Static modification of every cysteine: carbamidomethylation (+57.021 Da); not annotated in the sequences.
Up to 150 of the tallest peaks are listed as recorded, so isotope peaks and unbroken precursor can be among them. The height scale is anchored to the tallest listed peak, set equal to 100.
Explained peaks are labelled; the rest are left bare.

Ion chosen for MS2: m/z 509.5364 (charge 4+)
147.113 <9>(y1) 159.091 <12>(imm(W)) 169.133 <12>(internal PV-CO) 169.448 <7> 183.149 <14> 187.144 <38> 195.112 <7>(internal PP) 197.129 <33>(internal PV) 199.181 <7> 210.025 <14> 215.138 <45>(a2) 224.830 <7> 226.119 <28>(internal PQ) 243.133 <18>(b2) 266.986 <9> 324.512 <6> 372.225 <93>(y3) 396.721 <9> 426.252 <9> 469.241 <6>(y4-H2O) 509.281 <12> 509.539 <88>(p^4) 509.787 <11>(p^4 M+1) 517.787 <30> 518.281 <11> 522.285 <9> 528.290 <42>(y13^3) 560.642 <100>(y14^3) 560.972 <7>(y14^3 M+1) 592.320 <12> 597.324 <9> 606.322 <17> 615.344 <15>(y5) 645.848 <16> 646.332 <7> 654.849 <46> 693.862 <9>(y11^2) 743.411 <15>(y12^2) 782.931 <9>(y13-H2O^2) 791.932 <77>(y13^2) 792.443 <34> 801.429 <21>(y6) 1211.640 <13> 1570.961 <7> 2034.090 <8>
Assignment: ELLPPVTKENIWKDPQK (0.99)
Explained intensity: 65% | Bonds covered: 9 of 16 | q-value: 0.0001 | Measured neutral mass: 2034.116 Da | Order not shown by the fragments: E1-L2, T7-I11, K13-D14, P15-Q16

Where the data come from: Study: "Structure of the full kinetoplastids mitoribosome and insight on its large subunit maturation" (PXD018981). Organisms in this study: Leishmania tarentolae and Trypanosoma cruzi cruzi. Digest: trypsin. Note that the instrument was Q Exactive.